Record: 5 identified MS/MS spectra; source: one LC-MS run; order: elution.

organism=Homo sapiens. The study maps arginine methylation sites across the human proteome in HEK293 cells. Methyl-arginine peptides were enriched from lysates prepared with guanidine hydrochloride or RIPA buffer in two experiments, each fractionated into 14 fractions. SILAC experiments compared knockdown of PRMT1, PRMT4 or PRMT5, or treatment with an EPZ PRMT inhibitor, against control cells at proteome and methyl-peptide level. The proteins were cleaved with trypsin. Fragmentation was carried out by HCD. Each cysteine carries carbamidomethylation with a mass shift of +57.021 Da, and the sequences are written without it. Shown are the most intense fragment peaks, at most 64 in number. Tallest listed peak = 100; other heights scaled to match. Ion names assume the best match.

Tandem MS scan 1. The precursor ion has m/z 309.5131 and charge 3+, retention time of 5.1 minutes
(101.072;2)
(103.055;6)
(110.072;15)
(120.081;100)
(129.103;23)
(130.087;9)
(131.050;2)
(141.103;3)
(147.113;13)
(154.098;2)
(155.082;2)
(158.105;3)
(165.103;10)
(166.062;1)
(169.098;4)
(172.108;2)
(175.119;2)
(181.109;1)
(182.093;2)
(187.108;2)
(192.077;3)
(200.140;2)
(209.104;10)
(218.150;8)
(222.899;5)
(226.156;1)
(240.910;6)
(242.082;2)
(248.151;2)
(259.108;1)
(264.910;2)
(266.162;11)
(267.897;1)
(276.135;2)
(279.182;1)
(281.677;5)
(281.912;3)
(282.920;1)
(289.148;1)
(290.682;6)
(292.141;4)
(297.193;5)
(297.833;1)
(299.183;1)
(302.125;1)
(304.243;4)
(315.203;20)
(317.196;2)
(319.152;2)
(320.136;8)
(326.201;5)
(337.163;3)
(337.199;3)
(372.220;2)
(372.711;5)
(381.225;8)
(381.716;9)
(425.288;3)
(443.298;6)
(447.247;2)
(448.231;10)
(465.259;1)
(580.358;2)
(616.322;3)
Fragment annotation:
immonium Q	101.072
immonium H	110.072
immonium F	120.081
y1-H2O	129.103
y1-NH3	130.087
int PA-CO	141.103
y1	147.113
y3++	158.105
int PA	169.098
int AH-CO	181.109
y2-H2O	200.140
int AH	209.104
y2	218.150
int KP	226.156
b2-NH3	259.108
int HK	266.162
b2	276.135
y5++	290.682
y3-H2O	297.193
y3	315.203
y6++	326.201
int QAH	337.163
int AHK	337.199
y7-NH3++	381.716
y4-H2O	425.288
y4	443.298
int QAHK	465.259
y5	580.358
Sequences that fit:
1) FQAHKPAK (confidence 99%)
Cleavages seen: 6 of 7
Residues the ladder does not order: F1-Q2

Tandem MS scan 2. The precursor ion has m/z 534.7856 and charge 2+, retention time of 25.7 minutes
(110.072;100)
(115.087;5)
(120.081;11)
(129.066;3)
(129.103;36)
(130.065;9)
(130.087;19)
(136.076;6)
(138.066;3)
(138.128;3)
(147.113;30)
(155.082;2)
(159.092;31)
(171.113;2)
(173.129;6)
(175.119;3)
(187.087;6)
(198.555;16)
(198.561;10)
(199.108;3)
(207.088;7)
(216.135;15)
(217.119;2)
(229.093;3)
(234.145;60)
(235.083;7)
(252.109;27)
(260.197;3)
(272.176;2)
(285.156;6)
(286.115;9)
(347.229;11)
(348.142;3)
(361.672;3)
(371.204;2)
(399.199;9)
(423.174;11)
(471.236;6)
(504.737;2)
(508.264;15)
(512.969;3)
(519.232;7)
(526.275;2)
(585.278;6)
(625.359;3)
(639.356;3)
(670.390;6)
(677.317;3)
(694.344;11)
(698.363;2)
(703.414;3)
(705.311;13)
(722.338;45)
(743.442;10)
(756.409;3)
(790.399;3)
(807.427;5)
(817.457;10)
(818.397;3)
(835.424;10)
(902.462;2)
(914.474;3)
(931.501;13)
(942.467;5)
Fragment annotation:
immonium H	110.072
y1-H2O	129.103
y1-NH3	130.087
y1	147.113
immonium W	159.092
int GI	171.113
y2-H2O	216.135
y2-NH3	217.119
int NN	229.093
y2	234.145
b2-NH3	235.083
b2	252.109
int NGI	285.156
int NNG	286.115
y3	347.229
b3-H2O	348.142
b6++	361.672
int NNGI	399.199
b4	423.174
int NGIW	471.236
b5-NH3	519.232
precursor-NH3++	526.275
a6	694.344
y6	703.414
b6-NH3	705.311
b6	722.338
a7	807.427
y7	817.457
b7-NH3	818.397
b7	835.424
y8-NH3	914.474
y8	931.501
Sequences that fit:
1) HNNGIWISK (confidence 99%)
Cleavages seen: 7 of 8
Residues the ladder does not order: I5-W6

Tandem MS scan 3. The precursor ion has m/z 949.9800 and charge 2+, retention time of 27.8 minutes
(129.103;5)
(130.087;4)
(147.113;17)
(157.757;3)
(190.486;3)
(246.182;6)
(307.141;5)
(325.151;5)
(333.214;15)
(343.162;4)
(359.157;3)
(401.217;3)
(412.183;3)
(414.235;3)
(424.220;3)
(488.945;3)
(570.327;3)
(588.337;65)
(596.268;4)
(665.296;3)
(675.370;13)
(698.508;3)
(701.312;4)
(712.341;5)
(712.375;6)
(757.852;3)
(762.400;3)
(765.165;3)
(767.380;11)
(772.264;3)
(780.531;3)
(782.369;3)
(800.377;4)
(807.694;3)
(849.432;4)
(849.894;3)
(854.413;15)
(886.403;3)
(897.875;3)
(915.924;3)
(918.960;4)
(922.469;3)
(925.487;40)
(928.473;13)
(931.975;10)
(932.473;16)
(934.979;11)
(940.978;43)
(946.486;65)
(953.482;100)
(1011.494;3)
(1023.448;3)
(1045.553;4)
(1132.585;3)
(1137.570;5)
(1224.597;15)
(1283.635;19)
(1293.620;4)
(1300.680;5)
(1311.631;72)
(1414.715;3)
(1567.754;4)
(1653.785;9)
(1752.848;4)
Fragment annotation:
y1-H2O	129.103
y1-NH3	130.087
y1	147.113
y2	246.182
y3	333.214
int SPGT	343.162
int PSSS	359.157
y6-H2O	570.327
y6	588.337
y7	675.370
y8	762.400
b8	767.380
y9	849.432
b9	854.413
a10	925.487
y10-H2O	928.473
precursor-H2O++	940.978
y10	946.486
b10	953.482
y11	1045.553
y12	1132.585
b12	1137.570
b13	1224.597
a14	1283.635
b14-H2O	1293.620
y14	1300.680
b14	1311.631
y16	1414.715
b18	1653.785
b19	1752.848
Sequences that fit:
1) [Acetyl]-TQGRGGPASVPSSSPGTSVK (confidence 90%)
Cleavages seen: 12 of 19
Residues the ladder does not order: T1-R4, P7-A8, P15-T17

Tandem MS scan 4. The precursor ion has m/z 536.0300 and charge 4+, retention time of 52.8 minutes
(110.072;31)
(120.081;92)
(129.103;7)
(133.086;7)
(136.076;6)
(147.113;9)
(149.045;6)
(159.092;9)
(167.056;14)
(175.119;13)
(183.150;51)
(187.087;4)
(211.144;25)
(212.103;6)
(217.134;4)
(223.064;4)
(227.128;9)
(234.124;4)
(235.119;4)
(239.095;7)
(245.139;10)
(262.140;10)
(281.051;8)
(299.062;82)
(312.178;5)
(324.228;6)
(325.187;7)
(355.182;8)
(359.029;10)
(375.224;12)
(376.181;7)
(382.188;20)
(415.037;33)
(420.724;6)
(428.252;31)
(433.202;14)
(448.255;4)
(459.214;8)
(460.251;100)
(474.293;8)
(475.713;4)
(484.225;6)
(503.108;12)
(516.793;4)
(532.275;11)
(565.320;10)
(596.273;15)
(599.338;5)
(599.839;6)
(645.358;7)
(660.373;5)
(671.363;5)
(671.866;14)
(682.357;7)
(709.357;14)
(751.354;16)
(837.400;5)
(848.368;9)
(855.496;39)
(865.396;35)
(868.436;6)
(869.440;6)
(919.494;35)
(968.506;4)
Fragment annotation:
immonium H	110.072
immonium F	120.081
y1	175.119
int PI-CO	183.150
int PI	211.144
a2	217.134
int HP	235.119
y2	312.178
int IPL	324.228
y5++	355.182
b7++	376.181
b3	382.188
y7-CH4SO++	428.252
b8++	433.202
y3	459.214
y7++	460.251
y8++	516.793
y4-CH4SO	532.275
y9++	565.320
y4	596.273
y5-CH4SO	645.358
y5	709.357
b7	751.354
a8	837.400
b8-NH3	848.368
y7-CH4SO	855.496
b8	865.396
y7	919.494
Sequences that fit:
1) PFHPSANNFPIPLLHM[Oxidation]HR (confidence 99%)
Cleavages seen: 11 of 17
Residues the ladder does not order: P1-H3, P4-N7, P12-L13

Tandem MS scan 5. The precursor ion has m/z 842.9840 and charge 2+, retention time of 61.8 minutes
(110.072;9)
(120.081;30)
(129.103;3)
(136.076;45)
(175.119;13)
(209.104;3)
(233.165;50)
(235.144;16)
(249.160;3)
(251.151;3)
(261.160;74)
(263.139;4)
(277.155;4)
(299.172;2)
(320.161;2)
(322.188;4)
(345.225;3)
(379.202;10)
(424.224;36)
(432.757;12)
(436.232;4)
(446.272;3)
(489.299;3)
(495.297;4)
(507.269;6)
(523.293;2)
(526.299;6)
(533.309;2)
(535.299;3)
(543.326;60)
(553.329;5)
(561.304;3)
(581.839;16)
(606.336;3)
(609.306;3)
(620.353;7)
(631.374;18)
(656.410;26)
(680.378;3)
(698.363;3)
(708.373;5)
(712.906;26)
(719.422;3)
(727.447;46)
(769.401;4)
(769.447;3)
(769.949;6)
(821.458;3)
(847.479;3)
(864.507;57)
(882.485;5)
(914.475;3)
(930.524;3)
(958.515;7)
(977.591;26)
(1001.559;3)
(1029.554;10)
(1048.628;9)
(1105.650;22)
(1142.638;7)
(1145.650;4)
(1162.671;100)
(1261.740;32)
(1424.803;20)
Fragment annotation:
immonium H	110.072
immonium F	120.081
immonium Y	136.076
y1	175.119
int HA	209.104
a2	233.165
int YV-CO	235.144
int LY-CO	249.160
int LH	251.151
b2	261.160
int YV	263.139
int LY	277.155
int GGAL	299.172
int YVG	320.161
int ALH	322.188
y3	345.225
b3	424.224
y8++	432.757
y4	446.272
y9++	489.299
a4	495.297
b4	523.293
y5-NH3	526.299
y5	543.326
y11++	553.329
y12++	581.839
b12++	620.353
y13++	631.374
y6	656.410
a7	680.378
b7	708.373
y14++	712.906
y7	727.447
y15++	769.447
y15++ 13C	769.949
b8	821.458
y8-NH3	847.479
y8	864.507
a9	930.524
b9	958.515
y9	977.591
a10	1001.559
b10	1029.554
y10	1048.628
y11	1105.650
b11	1142.638
y12-NH3	1145.650
y12	1162.671
y13	1261.740
y14	1424.803
Sequences that fit:
1) FLYVGGALHALPTGLR (confidence 99%)
Cleavages seen: 14 of 15
Residues the ladder does not order: G14-L15